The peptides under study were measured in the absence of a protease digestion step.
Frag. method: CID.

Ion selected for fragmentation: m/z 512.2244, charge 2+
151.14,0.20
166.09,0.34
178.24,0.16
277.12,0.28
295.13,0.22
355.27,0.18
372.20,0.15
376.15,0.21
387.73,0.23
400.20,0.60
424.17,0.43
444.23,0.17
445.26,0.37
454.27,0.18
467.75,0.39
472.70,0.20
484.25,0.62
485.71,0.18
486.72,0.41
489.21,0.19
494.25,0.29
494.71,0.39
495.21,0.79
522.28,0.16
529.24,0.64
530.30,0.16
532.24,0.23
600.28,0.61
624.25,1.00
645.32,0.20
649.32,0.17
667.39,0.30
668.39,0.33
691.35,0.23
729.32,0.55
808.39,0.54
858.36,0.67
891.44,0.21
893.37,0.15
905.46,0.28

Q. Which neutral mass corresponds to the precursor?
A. 1022.434 Da, from (m/z − 1.00728) × 2.

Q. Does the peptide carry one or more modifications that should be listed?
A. No, none to report.

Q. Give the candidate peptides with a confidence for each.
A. GWGVEAEEF, 0.99

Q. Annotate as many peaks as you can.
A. 166.09: y1, 295.13: y2, 424.17: y3, 495.21: y4, 624.25: y5, 400.20: b4, 529.24: b5, 600.28: b6, 729.32: b7, 858.36: b8, 277.12: y2-H2O, 372.20: a4

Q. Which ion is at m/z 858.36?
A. The signal at m/z 858.36 corresponds to b8, namely the first 8 residues (GWGVEAEE), charge 1+.

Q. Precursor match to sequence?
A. The error is -0.3 ppm, given a calculated m/z of 512.2245.